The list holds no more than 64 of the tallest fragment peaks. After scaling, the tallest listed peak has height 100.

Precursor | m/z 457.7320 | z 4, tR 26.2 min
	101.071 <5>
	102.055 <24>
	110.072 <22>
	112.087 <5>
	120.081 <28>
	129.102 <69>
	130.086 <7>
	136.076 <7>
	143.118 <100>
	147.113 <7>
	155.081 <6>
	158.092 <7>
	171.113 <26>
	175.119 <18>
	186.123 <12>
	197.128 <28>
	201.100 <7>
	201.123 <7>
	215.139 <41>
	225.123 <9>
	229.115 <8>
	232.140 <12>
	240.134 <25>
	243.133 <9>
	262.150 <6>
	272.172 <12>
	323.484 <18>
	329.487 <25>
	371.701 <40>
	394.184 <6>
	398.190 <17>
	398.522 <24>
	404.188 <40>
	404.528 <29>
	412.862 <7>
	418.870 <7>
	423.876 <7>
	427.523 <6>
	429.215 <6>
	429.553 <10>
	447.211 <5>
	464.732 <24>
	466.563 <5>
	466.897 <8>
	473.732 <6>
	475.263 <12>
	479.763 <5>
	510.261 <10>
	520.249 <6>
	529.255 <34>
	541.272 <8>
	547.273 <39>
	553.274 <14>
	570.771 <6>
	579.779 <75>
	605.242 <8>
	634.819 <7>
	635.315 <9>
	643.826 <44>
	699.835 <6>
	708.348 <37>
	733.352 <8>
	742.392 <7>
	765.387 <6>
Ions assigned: 175.12: y1, 272.17: y2, 742.39: y6, 371.70: y6 2+, 429.22: y7 2+, 464.73: y8 2+, 529.26: y9 2+, 579.78: y10 2+, 643.83: y11 2+, 429.55: y11 3+, 708.35: y12 2+, 510.26: y13 3+, 553.27: y14 3+, 171.11: b2, 158.09: y1-NH3, 520.25: y9-H2O 2+, 570.77: y10-H2O 2+, 634.82: y11-H2O 2+, 635.32: y11-NH3 2+, 699.84: y12-NH3 2+, 143.12: a2, 215.14: int(EL-CO), 225.12: int(EL-H2O), 243.13: int(EL), 102.06: imm. E, 112.09: imm. R-NH3
Sequence: AVELEKTEADNAERPR 0.90
Modifications: none
Chemical formula: C75H126N24O29
Theoretical neutral mass: 1826.9123 Da
Mass error: -7.3 ppm
Bonds covered: 11 of 15
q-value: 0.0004
Source protein: Homeobox protein Nkx-2.5 (NKX2-5, P52952)
Protein positions: 119-134
Neutral mass: 1826.899 Da

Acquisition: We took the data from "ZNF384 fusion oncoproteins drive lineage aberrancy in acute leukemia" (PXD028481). Source species: Homo sapiens. The digesting enzyme was trypsin. MS/MS on Q Exactive, fragmentation by HCD.